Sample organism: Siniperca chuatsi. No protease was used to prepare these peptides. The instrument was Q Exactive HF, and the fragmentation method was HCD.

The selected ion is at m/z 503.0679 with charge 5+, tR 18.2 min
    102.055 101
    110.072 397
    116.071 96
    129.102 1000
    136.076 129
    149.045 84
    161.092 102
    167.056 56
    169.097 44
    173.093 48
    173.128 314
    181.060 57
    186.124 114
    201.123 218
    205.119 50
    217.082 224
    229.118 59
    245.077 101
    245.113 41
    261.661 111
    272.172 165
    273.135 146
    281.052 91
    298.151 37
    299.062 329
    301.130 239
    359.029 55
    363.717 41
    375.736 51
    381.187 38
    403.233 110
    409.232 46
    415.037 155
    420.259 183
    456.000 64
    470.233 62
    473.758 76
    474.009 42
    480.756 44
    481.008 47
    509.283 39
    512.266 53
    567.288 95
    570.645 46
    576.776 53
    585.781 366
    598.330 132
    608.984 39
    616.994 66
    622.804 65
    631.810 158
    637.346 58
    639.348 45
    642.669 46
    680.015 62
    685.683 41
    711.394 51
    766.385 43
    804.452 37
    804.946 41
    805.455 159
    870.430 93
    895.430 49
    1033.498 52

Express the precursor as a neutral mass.
2510.303 Da [(m/z − 1.00728) × 5].

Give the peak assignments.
{"272.172": "y2 +PR", "409.232": "y3 +H", "205.119": "y3++", "261.661": "y4++ +I", "637.346": "y5 +D", "766.385": "y6 +E", "895.430": "y7 +E", "512.266": "y8++ +K", "804.946": "y14++", "570.645": "y15+++ +T", "608.984": "y16+++ +D", "642.669": "y17+++ +T", "685.683": "y18+++ +E", "186.124": "b2 +GK", "169.097": "b2-NH3", "102.055": "immonium E", "110.072": "immonium H"}

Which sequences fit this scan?
GKATVETDTGKTVTVKEEDIHPR
How sure: confident
Other candidates: none in contention